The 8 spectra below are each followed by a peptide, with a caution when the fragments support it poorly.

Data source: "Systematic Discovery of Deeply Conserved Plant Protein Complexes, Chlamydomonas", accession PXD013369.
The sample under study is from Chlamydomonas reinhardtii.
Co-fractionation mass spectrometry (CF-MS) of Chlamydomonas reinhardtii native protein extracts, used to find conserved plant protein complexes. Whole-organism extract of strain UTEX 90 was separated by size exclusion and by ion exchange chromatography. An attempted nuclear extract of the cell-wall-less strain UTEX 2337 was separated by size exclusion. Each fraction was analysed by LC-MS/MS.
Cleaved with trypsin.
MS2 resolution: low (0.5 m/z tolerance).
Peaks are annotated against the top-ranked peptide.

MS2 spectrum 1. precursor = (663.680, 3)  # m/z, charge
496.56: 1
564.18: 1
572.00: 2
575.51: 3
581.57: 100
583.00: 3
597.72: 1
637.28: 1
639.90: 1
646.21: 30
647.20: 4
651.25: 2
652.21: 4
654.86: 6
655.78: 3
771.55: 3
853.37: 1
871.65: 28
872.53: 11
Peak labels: -
ID: none found

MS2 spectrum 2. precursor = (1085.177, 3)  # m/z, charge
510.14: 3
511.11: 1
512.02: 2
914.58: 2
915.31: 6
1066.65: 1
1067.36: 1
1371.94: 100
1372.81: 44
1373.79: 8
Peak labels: -
ID: no reliable match

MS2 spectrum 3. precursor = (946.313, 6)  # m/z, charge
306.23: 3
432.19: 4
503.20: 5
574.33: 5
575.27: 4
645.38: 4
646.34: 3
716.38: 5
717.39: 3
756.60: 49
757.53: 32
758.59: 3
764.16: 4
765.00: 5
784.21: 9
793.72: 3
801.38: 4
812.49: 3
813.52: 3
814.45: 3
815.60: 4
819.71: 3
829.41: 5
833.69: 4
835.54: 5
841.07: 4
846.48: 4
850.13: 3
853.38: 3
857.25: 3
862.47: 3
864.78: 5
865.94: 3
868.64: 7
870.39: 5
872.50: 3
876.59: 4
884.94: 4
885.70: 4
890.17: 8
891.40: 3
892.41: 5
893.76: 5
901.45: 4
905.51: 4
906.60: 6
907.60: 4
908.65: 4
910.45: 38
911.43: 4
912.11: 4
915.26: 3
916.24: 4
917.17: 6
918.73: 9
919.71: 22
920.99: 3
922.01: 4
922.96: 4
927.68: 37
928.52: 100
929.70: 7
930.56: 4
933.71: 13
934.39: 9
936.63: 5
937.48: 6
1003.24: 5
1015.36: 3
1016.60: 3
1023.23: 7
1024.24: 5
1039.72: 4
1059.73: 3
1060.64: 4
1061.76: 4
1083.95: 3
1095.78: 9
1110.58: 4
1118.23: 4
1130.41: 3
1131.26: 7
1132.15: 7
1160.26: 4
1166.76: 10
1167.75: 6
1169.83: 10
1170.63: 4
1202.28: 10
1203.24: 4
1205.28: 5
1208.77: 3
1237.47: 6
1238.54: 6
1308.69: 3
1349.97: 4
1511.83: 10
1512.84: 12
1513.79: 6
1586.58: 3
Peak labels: -
ID: not identified

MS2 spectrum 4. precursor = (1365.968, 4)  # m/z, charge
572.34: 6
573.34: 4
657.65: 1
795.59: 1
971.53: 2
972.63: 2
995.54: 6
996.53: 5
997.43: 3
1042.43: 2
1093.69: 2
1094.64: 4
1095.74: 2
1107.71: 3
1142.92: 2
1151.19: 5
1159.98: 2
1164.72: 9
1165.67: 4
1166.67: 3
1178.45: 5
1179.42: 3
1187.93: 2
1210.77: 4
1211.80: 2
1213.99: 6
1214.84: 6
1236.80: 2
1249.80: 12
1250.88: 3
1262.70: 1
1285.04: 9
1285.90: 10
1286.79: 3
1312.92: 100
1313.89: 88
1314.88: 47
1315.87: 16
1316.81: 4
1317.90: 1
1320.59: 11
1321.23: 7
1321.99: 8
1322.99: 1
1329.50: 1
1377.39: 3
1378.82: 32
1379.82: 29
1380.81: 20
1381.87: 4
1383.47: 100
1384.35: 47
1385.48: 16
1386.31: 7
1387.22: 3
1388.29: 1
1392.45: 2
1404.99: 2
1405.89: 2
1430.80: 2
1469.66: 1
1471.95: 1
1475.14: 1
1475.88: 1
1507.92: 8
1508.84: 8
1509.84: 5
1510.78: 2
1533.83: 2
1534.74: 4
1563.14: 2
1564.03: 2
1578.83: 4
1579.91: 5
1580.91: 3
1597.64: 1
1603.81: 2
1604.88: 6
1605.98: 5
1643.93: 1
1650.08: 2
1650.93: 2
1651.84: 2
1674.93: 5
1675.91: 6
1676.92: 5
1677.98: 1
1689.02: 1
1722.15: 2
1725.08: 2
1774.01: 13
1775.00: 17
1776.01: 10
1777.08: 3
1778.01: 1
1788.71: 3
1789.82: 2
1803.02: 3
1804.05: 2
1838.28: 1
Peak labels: -
ID: no confident match

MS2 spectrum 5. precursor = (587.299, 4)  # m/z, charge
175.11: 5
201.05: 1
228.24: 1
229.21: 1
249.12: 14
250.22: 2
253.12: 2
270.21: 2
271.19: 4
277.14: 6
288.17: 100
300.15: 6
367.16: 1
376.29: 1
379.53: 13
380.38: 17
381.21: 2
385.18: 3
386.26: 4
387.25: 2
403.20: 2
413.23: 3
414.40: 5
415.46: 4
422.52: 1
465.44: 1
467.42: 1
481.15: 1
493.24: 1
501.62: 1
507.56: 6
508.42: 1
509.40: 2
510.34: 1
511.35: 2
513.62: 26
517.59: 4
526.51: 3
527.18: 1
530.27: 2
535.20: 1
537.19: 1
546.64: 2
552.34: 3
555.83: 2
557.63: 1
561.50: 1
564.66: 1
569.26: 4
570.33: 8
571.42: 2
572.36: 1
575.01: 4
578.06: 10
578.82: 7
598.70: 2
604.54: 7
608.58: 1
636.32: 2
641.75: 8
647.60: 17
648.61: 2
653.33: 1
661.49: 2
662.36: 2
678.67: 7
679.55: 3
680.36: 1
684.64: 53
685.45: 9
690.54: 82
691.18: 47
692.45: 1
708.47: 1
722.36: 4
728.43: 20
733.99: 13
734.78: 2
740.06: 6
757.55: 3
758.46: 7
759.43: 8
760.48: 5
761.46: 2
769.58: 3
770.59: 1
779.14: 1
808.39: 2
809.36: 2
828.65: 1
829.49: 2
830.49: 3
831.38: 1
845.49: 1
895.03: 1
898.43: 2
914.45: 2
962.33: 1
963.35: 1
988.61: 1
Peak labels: y1 +R 175.11, y7 757.55, y7^2+ 379.53, y17^2+ 759.43, b6 570.33, b8 +GT 728.43, b9 +T 829.49, b6-H2O 552.34, b6 M+1 571.42
ID: SKSPAVGTTTGTTGSGGAARPGSGQR 0.45

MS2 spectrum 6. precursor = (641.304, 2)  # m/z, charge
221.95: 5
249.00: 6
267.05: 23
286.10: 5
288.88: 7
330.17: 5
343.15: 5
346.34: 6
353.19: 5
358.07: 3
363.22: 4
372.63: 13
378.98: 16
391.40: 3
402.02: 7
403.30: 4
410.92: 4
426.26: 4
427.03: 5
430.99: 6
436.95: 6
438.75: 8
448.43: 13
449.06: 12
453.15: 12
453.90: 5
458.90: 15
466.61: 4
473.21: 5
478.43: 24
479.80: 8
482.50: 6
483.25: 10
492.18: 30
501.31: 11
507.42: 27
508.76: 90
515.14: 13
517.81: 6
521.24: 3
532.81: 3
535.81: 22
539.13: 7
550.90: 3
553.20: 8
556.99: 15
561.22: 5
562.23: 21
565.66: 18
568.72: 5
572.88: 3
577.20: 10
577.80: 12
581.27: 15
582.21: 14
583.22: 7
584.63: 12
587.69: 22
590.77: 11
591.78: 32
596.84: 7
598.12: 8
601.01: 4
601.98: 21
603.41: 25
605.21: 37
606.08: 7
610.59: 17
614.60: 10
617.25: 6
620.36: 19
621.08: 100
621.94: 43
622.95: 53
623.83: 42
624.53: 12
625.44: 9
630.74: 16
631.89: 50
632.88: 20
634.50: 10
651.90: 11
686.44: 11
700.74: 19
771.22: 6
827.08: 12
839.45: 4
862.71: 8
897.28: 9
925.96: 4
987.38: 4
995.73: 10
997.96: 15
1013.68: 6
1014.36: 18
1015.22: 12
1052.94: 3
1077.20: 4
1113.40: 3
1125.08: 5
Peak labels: -
ID: unidentified

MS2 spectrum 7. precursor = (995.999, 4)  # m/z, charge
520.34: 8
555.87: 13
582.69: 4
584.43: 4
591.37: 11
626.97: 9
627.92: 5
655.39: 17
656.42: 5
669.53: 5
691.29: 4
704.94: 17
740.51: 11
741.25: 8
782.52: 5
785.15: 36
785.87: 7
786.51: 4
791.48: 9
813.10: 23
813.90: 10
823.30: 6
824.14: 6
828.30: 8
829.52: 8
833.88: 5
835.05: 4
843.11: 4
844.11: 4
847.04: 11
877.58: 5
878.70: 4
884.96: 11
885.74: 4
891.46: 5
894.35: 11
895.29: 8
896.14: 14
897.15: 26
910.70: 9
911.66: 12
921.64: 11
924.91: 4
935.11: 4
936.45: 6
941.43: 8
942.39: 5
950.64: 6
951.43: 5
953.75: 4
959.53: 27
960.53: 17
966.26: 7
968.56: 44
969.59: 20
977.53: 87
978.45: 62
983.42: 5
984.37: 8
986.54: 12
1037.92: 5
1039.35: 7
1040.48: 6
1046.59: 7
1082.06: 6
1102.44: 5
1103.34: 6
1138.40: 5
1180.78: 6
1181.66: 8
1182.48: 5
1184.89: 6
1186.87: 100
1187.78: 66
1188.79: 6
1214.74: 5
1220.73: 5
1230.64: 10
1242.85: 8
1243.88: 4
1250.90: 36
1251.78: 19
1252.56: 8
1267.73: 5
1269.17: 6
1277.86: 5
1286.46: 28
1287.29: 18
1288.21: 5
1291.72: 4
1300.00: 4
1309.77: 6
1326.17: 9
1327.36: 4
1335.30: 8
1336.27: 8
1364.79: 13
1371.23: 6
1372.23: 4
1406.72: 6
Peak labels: -
ID: unassigned

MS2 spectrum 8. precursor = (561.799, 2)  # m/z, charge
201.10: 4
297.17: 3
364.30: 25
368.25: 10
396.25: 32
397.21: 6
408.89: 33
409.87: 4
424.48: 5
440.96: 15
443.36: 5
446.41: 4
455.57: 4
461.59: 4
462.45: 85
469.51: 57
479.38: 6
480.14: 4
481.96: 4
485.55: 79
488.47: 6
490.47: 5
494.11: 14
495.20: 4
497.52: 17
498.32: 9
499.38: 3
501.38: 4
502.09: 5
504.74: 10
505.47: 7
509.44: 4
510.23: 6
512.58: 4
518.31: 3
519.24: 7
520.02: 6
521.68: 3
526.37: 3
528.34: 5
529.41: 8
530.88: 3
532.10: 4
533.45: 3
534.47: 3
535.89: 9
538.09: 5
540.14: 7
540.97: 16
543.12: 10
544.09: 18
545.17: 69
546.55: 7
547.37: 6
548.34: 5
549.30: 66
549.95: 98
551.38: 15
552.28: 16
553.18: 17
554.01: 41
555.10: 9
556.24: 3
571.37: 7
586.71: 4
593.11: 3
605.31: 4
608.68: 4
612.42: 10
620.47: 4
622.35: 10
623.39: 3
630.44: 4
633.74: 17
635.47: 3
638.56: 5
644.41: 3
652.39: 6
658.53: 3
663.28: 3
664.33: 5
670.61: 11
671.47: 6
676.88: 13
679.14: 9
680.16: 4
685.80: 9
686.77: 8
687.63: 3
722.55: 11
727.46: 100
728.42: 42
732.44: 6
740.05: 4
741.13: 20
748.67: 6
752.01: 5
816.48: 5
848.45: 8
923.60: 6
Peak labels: y7 727.46, y7^2+ 364.30, y9 +PV 923.60, y9^2+ 462.45, b4 297.17, b5 +V 396.25, y6-H2O 612.42, a5 368.25, b5 M+1 397.21, y7 M+1 728.42
ID: AGAPVPPSAAER 0.80